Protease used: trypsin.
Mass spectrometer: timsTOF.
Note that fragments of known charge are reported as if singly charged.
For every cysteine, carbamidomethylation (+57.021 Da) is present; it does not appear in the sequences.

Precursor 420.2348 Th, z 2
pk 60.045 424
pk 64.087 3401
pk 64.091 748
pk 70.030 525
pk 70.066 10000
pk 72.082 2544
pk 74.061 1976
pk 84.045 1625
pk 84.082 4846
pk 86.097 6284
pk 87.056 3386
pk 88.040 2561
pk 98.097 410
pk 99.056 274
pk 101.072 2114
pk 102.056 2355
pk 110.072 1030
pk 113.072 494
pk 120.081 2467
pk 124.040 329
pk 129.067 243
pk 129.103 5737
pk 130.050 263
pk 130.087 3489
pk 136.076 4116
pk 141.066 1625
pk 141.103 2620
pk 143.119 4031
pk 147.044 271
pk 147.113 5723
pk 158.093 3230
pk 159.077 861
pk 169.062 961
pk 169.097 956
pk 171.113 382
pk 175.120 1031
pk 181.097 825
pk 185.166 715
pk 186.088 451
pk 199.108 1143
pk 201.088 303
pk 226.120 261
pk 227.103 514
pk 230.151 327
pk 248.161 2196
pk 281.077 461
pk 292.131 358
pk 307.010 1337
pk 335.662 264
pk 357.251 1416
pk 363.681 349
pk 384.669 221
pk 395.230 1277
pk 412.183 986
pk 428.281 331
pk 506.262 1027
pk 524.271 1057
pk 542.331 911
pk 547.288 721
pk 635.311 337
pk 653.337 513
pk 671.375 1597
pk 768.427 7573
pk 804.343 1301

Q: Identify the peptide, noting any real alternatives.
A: APENAPLK
Match confidence: 99%

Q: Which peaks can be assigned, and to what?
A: 70.066 Imm-P, 84.045 Imm-E-H2O, 84.082 Imm-K-NH3, 86.097 Imm-L/I, 87.056 Imm-N, 102.056 Imm-E, 129.103 y1-H2O, 130.087 y1-NH3, 141.103 a2, 147.113 y1, 169.097 b2, 357.251 y3, 412.183 b4, 542.331 y5, 671.375 y6, 768.427 y7